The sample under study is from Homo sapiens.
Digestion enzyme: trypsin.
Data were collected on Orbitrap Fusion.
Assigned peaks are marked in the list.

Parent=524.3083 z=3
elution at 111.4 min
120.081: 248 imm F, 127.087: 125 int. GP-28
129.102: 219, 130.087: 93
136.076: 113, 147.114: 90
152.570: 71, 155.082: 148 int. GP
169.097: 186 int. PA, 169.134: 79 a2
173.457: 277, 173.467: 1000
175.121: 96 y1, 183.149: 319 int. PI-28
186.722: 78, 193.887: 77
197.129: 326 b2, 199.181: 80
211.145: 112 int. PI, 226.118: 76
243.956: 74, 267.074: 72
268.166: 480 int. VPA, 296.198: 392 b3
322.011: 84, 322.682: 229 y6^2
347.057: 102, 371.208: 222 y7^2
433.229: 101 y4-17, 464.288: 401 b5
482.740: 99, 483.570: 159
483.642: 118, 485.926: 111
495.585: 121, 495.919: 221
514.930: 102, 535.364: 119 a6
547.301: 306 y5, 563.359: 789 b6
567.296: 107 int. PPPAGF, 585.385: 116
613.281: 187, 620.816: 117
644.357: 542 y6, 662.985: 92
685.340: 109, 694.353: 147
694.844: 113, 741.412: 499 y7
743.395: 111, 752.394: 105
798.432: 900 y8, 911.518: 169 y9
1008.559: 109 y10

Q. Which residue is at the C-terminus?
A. Arginine, symbol R.

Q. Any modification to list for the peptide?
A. No, none to report.

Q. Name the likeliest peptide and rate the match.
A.
- PVVPAVPIGPPPAGFR [0.99]

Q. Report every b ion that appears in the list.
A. b2, b3, b5 and b6.

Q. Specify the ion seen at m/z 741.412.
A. The ion y7 gives the peak at m/z 741.412; it corresponds to the last 7 residues (PPPAGFR), charge 1+.

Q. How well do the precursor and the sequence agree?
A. The theoretical value, m/z 524.3083, yields a relative error of 0.0 ppm.

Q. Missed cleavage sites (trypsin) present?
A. No missed sites.